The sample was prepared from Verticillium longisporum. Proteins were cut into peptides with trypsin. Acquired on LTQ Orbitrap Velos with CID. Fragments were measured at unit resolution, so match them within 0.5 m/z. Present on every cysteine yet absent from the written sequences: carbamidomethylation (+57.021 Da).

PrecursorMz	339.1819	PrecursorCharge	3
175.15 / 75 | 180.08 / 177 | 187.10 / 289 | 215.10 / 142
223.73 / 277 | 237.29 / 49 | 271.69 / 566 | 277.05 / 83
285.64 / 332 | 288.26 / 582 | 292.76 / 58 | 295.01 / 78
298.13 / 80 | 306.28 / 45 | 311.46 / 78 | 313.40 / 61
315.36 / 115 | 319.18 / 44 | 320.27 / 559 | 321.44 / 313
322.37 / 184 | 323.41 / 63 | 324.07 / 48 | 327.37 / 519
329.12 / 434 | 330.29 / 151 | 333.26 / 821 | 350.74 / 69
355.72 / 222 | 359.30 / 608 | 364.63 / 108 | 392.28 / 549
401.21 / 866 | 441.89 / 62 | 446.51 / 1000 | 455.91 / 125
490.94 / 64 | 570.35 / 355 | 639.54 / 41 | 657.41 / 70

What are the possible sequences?
DVHFASAIR 99%

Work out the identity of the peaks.
y1+ +R: 175.15
y2+ +I: 288.26
y3+ +A: 359.30
y3++: 180.08
y4++ +S: 223.73
y7++ +HFA: 401.21
b2+ +DV: 215.10
b5+ +HFA: 570.35
b5++: 285.64
b6+ +S: 657.41
b6++: 329.12
b7++ +A: 364.63
y8-H2O++: 441.89
b7-H2O++: 355.72
a2+: 187.10

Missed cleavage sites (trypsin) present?
No missed sites.